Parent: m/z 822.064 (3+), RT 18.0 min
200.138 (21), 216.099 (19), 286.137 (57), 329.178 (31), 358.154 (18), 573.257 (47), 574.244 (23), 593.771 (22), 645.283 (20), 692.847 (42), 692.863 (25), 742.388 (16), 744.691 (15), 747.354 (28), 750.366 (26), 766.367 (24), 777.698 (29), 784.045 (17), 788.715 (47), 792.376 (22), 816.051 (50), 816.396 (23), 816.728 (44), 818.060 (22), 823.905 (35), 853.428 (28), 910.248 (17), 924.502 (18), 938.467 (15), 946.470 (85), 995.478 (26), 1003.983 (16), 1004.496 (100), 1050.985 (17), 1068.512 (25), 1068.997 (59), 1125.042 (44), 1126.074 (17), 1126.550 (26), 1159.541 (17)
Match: TNIEDPSSHVPEFSSSSKTSTVK
Estimated confidence: 0.90
Calculated mass: 2463.1765 Da | Explained intensity: 46% | Cleavages seen: 8 of 22 | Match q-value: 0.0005 | Neutral mass: 2463.170 Da | Order not shown by the fragments: T1-N2, P6-H9, P11-S14, S15-V22
Peak annotations: 216.10: b2, 329.18: b3, 573.26: b5, 645.28: b12-NH3^2, 692.85: y13^2, 742.39: y14^2, 750.37: y21^3, 816.05: prec-H2O^3, 816.40: prec-NH3^3, 816.73: prec-NH3^3 iso1, 924.50: y9, 946.47: y18^2, 995.48: y19-NH3^2, 1003.98: y19^2, 1050.99: b20-NH3^2, 1068.51: y20^2, 1125.04: y21^2, 1159.54: b22^2

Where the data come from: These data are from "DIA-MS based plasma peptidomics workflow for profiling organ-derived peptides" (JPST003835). The sample was sourced from Mus musculus. The sample: material: plasma; extract: endogenous peptide extract. No protease step here; the peptides were measured undigested. Recorded on timsTOF HT.